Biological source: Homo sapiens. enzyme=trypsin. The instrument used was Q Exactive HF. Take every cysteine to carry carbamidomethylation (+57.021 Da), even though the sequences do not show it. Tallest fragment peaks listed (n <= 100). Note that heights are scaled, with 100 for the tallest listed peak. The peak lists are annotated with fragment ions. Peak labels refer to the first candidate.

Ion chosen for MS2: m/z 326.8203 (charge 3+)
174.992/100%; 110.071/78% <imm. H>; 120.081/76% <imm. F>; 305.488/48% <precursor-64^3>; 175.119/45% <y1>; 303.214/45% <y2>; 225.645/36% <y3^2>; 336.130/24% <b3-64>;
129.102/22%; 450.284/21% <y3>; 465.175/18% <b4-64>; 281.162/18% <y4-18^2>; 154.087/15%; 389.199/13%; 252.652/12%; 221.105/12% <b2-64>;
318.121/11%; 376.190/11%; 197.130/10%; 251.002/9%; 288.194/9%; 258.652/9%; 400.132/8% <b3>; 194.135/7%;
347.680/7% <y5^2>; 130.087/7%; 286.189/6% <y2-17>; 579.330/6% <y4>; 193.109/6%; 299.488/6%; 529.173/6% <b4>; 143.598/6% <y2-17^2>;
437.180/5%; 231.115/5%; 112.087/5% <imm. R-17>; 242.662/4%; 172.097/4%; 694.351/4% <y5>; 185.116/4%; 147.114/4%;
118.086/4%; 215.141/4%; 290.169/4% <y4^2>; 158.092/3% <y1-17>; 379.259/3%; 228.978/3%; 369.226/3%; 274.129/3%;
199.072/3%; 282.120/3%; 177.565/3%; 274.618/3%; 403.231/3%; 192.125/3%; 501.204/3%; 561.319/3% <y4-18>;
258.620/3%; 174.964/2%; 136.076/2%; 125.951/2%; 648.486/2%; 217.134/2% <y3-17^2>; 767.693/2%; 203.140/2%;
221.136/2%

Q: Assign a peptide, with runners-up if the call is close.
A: HM[+15.9949]DEFKR
Reliability: 99%

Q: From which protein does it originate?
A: Laminin subunit gamma-2 (LAMC2, Q13753), residues 888 to 894.

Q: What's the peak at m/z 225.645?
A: m/z 225.645 is due to y3^2, that is, the last 3 residues (FKR), charge 2+.